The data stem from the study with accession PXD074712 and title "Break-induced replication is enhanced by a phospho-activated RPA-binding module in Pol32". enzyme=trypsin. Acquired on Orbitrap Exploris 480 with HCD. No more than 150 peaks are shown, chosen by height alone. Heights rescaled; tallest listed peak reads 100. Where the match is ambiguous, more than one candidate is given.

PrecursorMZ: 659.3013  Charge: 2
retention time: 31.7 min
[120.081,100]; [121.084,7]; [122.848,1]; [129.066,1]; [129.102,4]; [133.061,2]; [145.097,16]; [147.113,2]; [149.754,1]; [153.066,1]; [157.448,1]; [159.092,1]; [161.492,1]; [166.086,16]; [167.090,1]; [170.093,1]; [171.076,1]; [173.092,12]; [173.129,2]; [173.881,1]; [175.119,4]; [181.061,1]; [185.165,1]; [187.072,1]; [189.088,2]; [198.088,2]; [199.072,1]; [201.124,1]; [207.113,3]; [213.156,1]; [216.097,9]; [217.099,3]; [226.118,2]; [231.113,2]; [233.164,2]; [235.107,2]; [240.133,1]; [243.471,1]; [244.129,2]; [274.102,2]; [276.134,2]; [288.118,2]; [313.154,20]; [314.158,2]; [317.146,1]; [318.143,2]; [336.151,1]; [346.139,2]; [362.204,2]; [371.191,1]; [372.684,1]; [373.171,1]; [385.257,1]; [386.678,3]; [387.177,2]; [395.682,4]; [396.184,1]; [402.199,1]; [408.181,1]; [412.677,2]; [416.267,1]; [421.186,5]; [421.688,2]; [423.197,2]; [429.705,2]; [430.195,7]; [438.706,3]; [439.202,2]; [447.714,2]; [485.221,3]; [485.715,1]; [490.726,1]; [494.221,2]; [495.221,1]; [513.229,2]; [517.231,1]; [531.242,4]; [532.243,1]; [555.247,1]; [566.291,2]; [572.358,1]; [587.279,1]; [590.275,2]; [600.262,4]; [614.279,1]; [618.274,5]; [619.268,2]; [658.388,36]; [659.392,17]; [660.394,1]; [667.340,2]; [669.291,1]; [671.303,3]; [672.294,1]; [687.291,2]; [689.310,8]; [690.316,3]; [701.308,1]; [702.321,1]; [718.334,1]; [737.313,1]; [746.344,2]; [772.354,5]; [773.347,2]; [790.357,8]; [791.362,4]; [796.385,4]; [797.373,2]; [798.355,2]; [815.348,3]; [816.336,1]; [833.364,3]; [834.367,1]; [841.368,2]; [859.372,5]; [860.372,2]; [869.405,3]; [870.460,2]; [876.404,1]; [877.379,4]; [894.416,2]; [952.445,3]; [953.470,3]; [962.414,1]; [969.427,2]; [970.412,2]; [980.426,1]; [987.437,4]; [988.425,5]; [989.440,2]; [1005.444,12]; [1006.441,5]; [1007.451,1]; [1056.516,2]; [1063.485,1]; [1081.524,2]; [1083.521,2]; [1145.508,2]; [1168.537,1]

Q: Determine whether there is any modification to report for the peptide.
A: Modifications to report: none.

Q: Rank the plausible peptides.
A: TADKDSATSQFF
Certainty: 0.99
Also possible: -

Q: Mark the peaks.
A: 120.081 is imm. F, 121.084 is imm. F isotope, 145.097 is a2+, 166.086 is y1+, 167.090 is y1+ isotope, 171.076 is int TS-H2O, 173.092 is b2+, 187.072 is int AD, 189.088 is int TS, 198.088 is int SQ-H2O, 216.097 is int SQ, 217.099 is int SQ isotope, 244.129 is int DK, 274.102 is int DSA, 276.134 is int QF, 288.118 is b3+, 313.154 is y2+, 314.158 is y2+ isotope, 317.146 is int TSQ, 336.151 is b7-H2O++, 386.678 is b8-H2O++, 387.177 is b8-H2O++ isotope, 395.682 is b8++, 396.184 is b8++ isotope, 402.199 is int KDSA, 430.195 is b9-H2O++, 494.221 is b10-H2O++, 513.229 is b5-H2O+, 531.242 is b5+, 532.243 is b5+ isotope, 590.275 is a6+, 600.262 is b6-H2O+, 618.274 is b6+, 671.303 is b7-H2O+, 689.310 is b7+, 690.316 is b7+ isotope, 790.357 is b8+, 791.362 is b8+ isotope, 859.372 is b9-H2O+, 860.372 is b9-H2O+ isotope, 987.437 is b10-H2O+, 988.425 is b10-NH3+, 1005.444 is b10+, 1006.441 is b10+ isotope, 1007.451 is b10+ 2nd isotope, 1145.508 is y10+

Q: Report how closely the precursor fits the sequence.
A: Calculated m/z: 659.3015; error: -0.3 ppm.